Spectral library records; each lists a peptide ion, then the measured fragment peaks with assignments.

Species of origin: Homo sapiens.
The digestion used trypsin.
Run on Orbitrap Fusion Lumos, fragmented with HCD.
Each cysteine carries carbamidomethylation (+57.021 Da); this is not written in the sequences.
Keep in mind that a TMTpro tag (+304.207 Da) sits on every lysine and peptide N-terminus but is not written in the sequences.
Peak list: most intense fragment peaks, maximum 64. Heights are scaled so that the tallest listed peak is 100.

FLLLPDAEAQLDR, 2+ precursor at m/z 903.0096
120.081	11	Imm-F
175.119	18	y1
178.244	7	?
183.149	27	?
211.144	22	?
215.139	10	?
226.118	10	?
230.170	16	?
268.165	7	?
294.181	29	?
305.214	19	tag ion
312.191	48	?
388.288	7	?
394.732	6	?
397.281	6	?
407.264	8	?
418.298	10	?
424.287	11	a1
425.275	8	?
431.259	6	?
451.319	70	?
452.282	26	b1
508.341	10	?
522.356	30	?
534.356	6	?
565.366	28	b2
581.361	8	?
590.346	7	?
598.354	9	?
602.325	12	y5
621.425	6	?
650.414	9	?
678.449	32	b3
703.429	6	?
713.403	8	?
736.451	7	?
749.451	18	?
764.457	7	?
769.945	6	?
791.533	33	b4
802.404	44	y7
844.483	10	?
859.496	8	?
861.510	100	?
889.566	10	?
928.514	6	?
970.559	19	?
976.536	16	?
1003.614	8	b6
1014.483	44	y9
1105.580	7	?
1127.566	18	y10
1192.610	17	?
1240.650	23	y11
1293.656	11	?
1353.734	24	y12
1380.690	17	?
1500.801	7	?
1575.844	7	?
1643.872	10	?
1644.875	16	?
1646.879	12	?
1647.883	21	?
1649.892	34	?
Assignment confidence: 99%

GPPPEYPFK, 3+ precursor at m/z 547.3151
120.080	15	Imm-F
136.075	37	Imm-Y
173.055	11	?
217.133	10	?
230.147	9	?
230.170	14	?
244.092	6	?
270.144	7	?
278.674	14	?
286.139	10	?
301.114	6	?
305.214	28	tag ion
347.726	8	?
348.224	26	y3²⁺
351.180	5	?
362.235	23	b1
388.287	30	?
390.303	7	?
418.298	47	?
419.257	98	?
420.240	13	?
433.272	9	?
434.256	59	?
434.276	12	?
436.233	10	?
436.283	43	?
445.238	8	?
450.316	7	?
451.319	67	y1
459.288	8	b2
461.304	12	?
471.769	7	?
503.326	7	?
508.341	5	?
519.320	100	?
519.346	17	?
531.381	7	?
533.325	13	?
580.376	10	y2-H2O
581.361	79	y2-NH3
598.388	47	y2
604.337	6	?
608.372	6	?
619.413	6	?
651.414	17	?
661.383	18	?
669.425	8	?
680.393	6	?
694.445	44	?
695.441	47	y3
702.337	6	?
719.363	46	?
742.919	5	?
751.466	25	?
754.441	7	a5
782.436	46	b5
832.448	9	?
866.493	40	?
883.521	6	?
889.469	36	?
917.503	8	a6
945.499	13	b6
966.554	6	?
994.551	36	?
Assignment confidence: 99%

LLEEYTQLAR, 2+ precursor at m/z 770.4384
136.076	11	Imm-Y
175.119	18	y1
181.097	5	?
199.107	5	?
227.102	4	?
230.170	16	?
233.180	5	?
280.165	4	?
305.214	15	tag ion
356.145	7	?
390.303	11	a1
416.248	7	?
418.298	29	b1
420.241	6	?
427.218	8	?
451.319	22	?
508.341	7	?
518.288	6	?
527.293	4	?
531.382	12	b2
538.352	7	?
552.367	5	?
639.399	9	?
660.424	13	b3
665.451	6	?
673.384	6	?
706.405	20	?
727.409	4	?
748.426	4	?
749.082	12	?
749.420	10	?
751.409	21	y6
761.432	9	parent-H2O²⁺
786.466	10	?
789.467	24	b4
831.487	4	?
880.451	20	y7
952.530	11	b5
1009.493	18	y8
1014.578	5	?
1035.567	4	b6-H2O
1045.562	5	?
1053.577	9	b6
1122.577	42	y9
1163.623	4	b7-H2O
1181.635	11	b7
1235.660	9	?
1292.680	4	?
1294.719	5	b8
1307.695	6	?
1310.705	17	?
1361.709	8	?
1364.717	8	?
1365.728	9	?
1367.726	12	?
1378.731	61	?
1379.732	75	?
1382.741	80	?
1384.749	100	?
1407.724	4	?
1408.729	4	?
1409.733	4	?
1410.738	6	?
1413.746	5	?
Assignment confidence: 99%

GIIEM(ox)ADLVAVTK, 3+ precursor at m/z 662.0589
120.080	6	?
136.075	4	?
219.079	3	internal M(ox)A
227.102	4	?
230.170	11	?
244.092	3	?
259.074	3	internal EM(ox)-H2O
277.085	5	internal EM(ox)
305.214	10	tag ion
318.195	11	?
334.106	6	internal M(ox)AD
376.251	8	?
388.288	7	?
418.298	5	?
432.744	21	?
445.138	3	?
451.320	100	y1
463.149	5	internal EM(ox)AD
468.263	6	?
475.320	13	b2
489.336	8	?
490.338	13	?
493.777	7	?
507.273	8	?
508.276	17	?
525.776	22	?
547.361	4	?
548.372	20	?
549.284	3	?
552.367	37	y2
563.391	4	?
565.363	5	?
573.375	3	?
581.808	6	?
582.316	8	?
588.404	25	b3
590.383	10	?
591.386	40	?
598.388	4	?
603.378	3	?
604.896	6	?
605.329	5	?
634.355	14	?
635.384	14	?
644.405	20	?
645.389	14	?
651.436	14	y3
653.394	4	?
689.453	3	a4
707.371	8	?
717.446	18	b4
722.473	25	y4
729.391	3	?
752.463	4	?
806.440	14	?
821.540	6	y5
835.427	3	?
843.431	8	?
864.482	4	b5
917.506	3	b6-H2O
919.524	8	?
986.547	3	b7-CH4SO
1050.546	22	b7
1163.629	6	b8
Assignment confidence: 98%